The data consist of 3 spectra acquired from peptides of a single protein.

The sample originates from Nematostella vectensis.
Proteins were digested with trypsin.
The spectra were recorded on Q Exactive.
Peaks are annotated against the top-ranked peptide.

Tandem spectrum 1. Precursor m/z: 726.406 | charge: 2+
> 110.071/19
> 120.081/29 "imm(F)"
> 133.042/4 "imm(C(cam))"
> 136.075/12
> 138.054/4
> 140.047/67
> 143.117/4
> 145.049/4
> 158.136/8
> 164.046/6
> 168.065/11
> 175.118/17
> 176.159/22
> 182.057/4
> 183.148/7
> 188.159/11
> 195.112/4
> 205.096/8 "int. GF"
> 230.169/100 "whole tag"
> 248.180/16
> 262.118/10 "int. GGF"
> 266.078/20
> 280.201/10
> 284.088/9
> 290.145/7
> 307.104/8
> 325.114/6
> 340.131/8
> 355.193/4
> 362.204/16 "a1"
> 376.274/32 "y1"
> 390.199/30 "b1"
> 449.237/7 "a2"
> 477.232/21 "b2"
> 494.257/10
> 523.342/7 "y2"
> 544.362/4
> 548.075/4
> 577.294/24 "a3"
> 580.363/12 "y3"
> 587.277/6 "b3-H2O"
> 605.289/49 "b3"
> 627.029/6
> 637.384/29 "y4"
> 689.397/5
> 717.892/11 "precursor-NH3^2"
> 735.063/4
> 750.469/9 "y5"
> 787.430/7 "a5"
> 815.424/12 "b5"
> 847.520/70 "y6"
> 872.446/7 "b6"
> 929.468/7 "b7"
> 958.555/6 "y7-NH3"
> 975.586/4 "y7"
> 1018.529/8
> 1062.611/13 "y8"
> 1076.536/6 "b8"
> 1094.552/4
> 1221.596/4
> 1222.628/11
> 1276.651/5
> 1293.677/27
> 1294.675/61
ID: [+229.1629]-C[+57.0215]SQPLGGFK[+229.1629] (confidence 0.99)

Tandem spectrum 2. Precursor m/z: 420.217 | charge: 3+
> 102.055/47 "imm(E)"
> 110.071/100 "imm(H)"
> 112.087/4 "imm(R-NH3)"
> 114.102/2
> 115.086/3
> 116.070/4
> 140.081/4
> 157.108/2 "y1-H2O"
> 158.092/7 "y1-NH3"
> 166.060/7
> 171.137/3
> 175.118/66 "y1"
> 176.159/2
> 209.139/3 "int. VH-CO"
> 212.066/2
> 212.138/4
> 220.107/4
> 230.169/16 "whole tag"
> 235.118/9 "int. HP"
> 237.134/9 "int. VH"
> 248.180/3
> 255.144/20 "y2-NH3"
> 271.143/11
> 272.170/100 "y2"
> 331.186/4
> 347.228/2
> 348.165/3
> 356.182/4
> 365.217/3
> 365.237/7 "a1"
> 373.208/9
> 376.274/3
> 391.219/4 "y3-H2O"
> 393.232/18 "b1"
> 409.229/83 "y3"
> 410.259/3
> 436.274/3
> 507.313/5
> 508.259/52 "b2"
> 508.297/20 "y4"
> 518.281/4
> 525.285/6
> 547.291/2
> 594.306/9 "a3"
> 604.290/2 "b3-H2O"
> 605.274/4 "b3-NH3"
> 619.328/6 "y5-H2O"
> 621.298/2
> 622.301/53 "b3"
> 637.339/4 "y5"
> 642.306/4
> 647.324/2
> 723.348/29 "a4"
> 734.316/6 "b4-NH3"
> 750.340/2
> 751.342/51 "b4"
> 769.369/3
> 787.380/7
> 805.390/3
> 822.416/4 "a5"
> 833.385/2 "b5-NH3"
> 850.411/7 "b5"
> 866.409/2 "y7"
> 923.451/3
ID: [+229.1629]-YDNEVHPR (confidence 0.99)

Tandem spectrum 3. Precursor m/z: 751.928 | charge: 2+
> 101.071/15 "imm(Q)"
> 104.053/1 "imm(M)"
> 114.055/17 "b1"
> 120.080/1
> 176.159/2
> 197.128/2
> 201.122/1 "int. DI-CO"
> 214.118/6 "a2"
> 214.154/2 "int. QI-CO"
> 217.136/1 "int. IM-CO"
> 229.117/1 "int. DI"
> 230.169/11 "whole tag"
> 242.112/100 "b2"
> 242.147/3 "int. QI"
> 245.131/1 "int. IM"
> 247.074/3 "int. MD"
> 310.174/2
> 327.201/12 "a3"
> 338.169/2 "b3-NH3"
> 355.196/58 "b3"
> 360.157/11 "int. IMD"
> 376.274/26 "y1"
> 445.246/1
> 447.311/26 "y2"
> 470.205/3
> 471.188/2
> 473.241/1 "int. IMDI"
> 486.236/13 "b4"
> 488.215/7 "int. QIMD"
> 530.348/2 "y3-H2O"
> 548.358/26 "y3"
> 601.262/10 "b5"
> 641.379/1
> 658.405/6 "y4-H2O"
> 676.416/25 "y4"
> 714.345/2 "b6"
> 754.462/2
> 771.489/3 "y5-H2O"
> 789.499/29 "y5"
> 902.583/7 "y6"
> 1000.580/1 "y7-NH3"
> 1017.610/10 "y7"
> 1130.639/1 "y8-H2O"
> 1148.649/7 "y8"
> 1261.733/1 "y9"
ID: [+42.0106]-AQIMDIIQTAK[+229.1629] (confidence 0.99)

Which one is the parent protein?
phosphatidylinositol-3,5-bisphosphate 3-phosphatase (NEMVEDRAFT_v1g235730, A7SNP0).

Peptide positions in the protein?
AQIMDIIQTAK (2-12), CSQPLGGFK (206-214), YDNEVHPR (505-512).

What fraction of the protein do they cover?
The coverage comes to 28 of 681 residues, or 4%.